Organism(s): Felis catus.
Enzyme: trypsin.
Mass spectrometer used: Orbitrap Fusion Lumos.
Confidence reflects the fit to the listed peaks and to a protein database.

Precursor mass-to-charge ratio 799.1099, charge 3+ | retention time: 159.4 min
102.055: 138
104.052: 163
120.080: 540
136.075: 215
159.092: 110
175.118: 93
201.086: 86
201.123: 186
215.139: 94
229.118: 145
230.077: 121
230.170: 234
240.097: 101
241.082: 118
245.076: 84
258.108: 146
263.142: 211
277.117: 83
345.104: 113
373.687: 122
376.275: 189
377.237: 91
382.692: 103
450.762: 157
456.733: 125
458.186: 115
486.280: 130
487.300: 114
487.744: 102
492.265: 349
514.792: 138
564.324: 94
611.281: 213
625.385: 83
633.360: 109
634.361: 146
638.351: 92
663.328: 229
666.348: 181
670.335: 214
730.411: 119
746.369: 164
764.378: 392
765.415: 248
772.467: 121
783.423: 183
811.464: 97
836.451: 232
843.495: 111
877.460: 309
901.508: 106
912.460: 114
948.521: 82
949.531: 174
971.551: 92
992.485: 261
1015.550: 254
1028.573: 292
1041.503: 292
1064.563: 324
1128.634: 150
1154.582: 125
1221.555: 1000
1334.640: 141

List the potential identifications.
[TMT6plex]-NPDNLEELLLNETALGALAR (90%)

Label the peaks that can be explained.
y1 (175.118); y5 (487.300); y8 (772.467); y9 (901.508); y10 (1015.550); y11 (1128.634); b4 (670.335); b5 (783.423); b6 (912.460); b7 (1041.503); b8 (1154.582); b5-H2O (765.415); imm E (102.055); whole tag (230.170)